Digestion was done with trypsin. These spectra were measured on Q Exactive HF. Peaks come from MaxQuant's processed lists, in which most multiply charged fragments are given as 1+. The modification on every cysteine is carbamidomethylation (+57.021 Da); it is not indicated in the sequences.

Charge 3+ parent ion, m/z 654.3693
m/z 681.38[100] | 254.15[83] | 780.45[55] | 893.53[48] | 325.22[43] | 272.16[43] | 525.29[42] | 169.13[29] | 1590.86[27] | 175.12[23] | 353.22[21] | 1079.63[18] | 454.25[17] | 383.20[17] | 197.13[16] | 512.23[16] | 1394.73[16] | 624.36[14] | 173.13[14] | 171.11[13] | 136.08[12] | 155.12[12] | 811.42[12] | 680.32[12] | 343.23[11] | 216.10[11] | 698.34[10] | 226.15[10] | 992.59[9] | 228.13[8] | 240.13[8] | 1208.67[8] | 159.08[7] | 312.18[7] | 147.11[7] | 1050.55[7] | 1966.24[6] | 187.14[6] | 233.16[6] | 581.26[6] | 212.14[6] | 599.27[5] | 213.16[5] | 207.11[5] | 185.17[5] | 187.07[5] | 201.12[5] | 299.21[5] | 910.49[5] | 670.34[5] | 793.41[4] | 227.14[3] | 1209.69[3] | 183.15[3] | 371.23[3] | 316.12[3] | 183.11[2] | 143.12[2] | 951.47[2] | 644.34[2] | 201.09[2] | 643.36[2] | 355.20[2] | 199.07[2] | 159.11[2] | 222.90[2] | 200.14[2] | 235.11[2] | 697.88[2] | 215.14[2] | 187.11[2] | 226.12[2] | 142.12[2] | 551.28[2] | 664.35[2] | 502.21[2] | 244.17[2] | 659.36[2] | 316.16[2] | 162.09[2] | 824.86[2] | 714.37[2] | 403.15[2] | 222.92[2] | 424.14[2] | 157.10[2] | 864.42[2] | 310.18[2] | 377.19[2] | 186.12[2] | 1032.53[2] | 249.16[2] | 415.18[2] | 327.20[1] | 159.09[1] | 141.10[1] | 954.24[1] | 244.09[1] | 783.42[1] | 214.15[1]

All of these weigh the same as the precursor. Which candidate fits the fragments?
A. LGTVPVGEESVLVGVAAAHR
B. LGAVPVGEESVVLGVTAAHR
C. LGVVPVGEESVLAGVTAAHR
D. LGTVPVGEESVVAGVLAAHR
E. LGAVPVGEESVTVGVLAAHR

Answer: A
Matched ions (b and y): 17 for A, 4 for B, 5 for C, 13 for D and 5 for E.

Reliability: 90%
Peak labels: 143.12 [a2], 157.10 [int VG], 159.08 [int GT], 159.11 [int SV-CO], 169.13 [int VP-CO], 171.11 [b2], 173.13 [int TV-CO], 175.12 [y1], 183.11 [int TV-H2O], 185.17 [int VL-CO], 187.07 [int GE], 187.11 [int SV], 197.13 [int VP], 201.12 [int TV], 213.16 [int VL], 228.13 [int GVA], 244.17 [a3], 254.15 [b3-H2O], 272.16 [b3], 312.18 [y2], 316.12 [int GEE], 343.23 [a4], 353.22 [b4-H2O], 355.20 [int GTVP], 371.23 [b4], 403.15 [int GEES], 415.18 [int VGEE], 454.25 [y4], 512.23 [int PVGEE], 525.29 [y5], 599.27 [int PVGEES], 624.36 [y6], 664.35 [y7-NH3], 681.38 [y7], 697.88 [y14++], 780.45 [y8], 893.53 [y9], 951.47 [b10-H2O], 992.59 [y10], 1050.55 [b11-H2O], 1079.63 [y11], 1208.67 [y12], 1394.73 [y14], 1590.86 [y16]